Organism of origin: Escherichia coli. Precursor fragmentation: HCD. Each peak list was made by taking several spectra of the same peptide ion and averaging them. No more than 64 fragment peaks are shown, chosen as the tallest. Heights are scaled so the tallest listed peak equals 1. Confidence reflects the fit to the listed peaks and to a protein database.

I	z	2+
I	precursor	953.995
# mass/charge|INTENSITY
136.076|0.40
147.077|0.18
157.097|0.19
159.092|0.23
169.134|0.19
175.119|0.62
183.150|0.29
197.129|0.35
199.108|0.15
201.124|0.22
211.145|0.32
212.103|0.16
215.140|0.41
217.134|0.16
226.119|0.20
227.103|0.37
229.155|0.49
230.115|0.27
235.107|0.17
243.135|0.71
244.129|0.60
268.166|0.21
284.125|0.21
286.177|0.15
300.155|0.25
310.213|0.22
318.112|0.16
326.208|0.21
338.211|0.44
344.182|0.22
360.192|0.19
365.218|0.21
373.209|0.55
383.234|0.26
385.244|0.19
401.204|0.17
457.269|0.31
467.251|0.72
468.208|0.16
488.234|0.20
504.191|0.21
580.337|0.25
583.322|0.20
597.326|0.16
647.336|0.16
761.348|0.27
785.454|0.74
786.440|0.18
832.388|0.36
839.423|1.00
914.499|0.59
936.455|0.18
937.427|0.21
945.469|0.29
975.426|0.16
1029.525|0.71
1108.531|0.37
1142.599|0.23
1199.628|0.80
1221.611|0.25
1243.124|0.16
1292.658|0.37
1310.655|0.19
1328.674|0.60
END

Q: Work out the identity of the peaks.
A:
373.209 y3 +PEK
488.234 y4 +D
761.348 y7 +CGI
832.388 y8 +A
945.469 y9 +L
1108.531 y10 +Y
1221.611 y11 +L
1292.658 y12 +A
286.177 b3 +ATL
401.204 b4 +D
268.166 b3-H2O
597.326 b6-H2O
136.076 imm Y

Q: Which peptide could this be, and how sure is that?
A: ATLDTLALYLACGIDPEK, probability 0.99

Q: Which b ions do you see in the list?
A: b3 and b4.

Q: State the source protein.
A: Tryptophan--tRNA ligase (trpS, P00954), residues 59 to 76.

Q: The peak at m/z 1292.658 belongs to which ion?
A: The peak at m/z 1292.658 is the ion y12, which here means the last 12 residues (ALYLACGIDPEK), charge 1+.